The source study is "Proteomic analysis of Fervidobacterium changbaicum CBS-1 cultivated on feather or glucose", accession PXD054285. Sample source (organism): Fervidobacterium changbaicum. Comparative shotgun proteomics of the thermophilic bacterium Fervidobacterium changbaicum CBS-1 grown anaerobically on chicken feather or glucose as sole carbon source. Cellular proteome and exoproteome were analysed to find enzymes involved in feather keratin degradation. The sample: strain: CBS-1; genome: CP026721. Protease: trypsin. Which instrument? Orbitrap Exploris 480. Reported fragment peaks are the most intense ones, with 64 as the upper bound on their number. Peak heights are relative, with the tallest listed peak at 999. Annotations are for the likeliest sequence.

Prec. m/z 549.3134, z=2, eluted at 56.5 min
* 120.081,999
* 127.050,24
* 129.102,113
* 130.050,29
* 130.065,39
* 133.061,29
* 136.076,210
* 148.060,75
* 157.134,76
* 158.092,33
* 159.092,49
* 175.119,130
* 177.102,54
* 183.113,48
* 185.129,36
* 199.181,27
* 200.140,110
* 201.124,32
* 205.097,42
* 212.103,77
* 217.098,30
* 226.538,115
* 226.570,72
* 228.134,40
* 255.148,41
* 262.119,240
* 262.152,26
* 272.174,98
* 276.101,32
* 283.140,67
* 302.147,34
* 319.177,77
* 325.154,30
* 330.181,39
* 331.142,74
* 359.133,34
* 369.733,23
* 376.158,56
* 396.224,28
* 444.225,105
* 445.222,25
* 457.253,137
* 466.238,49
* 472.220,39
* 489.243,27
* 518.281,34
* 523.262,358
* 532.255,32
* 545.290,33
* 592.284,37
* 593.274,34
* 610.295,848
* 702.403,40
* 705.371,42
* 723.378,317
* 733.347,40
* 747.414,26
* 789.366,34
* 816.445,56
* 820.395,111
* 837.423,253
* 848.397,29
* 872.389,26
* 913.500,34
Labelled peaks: 130.050: y1-H2O+, 148.060: y1+, 157.134: a2+, 185.129: b2+, 396.224: b4+, 457.253: y8++, 518.281: y4+, 702.403: y6+, 816.445: y7+, 913.500: y8+
Match: LAPNALKELE [moderate]
Neutral mass: 1096.612 Da